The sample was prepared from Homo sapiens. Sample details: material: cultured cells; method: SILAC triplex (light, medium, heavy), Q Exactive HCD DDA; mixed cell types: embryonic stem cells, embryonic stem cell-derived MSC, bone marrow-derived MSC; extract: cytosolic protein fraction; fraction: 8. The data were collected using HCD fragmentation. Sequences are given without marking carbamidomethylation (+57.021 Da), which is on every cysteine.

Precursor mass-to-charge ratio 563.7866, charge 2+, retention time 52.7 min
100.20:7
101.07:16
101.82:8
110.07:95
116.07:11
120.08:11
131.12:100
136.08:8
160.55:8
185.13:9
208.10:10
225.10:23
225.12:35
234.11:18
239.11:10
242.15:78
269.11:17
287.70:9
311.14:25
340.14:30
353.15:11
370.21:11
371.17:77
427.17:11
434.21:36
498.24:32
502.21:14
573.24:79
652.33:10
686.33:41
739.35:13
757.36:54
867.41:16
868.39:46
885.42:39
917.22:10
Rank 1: LQQAIAMHSQ (confident)
PTMs: none | Elemental formula: C47H79N15O15S | Theoretical neutral mass: 1125.5601 Da | Precursor error: -1.3 ppm | Share of listed intensity explained: 76% | Cleavages seen: 7 of 9 | Source protein: Vacuolar protein sorting-associated protein 37A (VPS37A, Q8NEZ2) | Position in protein: 383-392 | Organism: Homo sapiens | Residues the ladder does not order: L1-Q2, S9-Q10
Ions assigned: 234.11 y2, 371.17 y3, 502.21 y4, 573.24 y5, 686.33 y6, 757.36 y7, 885.42 y8, 242.15 b2, 370.21 b3, 353.15 y3-18, 739.35 y7-18, 867.41 y8-18, 868.39 y8-17, 434.21 y8-18^2, 498.24 y9-18^2, 225.12 b2-17, 185.13 int(AI), 269.11 int(MH), 340.14 int(AMH), 427.17 int(AMHS), 101.07 Imm-Q, 110.07 Imm-H